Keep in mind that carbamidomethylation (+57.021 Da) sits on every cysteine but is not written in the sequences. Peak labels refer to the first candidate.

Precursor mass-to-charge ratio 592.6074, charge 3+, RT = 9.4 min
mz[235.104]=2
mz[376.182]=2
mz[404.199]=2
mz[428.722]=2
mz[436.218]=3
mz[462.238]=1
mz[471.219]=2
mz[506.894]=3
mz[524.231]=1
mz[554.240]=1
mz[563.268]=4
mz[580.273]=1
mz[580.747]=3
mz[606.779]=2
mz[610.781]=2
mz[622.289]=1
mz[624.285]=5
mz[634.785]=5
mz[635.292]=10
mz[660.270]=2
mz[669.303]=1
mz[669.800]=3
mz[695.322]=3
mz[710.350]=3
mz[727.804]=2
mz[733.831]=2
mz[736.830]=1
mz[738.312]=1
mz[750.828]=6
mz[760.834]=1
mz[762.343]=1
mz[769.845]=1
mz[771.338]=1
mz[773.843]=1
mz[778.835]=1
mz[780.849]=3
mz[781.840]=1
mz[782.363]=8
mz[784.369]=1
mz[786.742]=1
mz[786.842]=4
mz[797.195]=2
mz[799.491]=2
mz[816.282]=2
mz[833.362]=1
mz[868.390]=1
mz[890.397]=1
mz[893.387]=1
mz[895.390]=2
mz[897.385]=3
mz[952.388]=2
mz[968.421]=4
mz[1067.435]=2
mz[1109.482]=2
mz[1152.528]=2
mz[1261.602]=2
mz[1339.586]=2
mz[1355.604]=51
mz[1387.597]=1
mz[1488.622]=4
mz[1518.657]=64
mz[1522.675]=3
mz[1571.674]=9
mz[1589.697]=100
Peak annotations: 1589.70 is y16+, 1518.66 is y15+, 1355.60 is y14+, 1571.67 is y16-H2O+, 782.36 is y8+, 750.83 is y15-H2O++, 624.29 is y6+, 634.79 is y13++, 786.84 is y16-NH3++, 968.42 is y10+, 506.89 is y15+++, 897.39 is y9+, 436.22 is y4+, 695.32 is y7+, 669.80 is y14-NH3++, 235.10 is internal AY, 1152.53 is b12+, 669.30 is y14-H2O++, 554.24 is y11-NH3++
Proposed sequence: SVAYSGSRADSATSSSSR
P(correct): 99%
Backbone bonds with an ion: 10 of 17; Protein: Fibroin 2A (A0A8K1SRZ6); Neutral mass: 1774.800 Da; Order not shown by the fragments: S1-V2, G6-R8, T13-S14, S15-R18

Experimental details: Sample species: Zeuxo ezoensis. Digestion of the proteins employed trypsin. What were the spectra measured on? timsTOF Pro.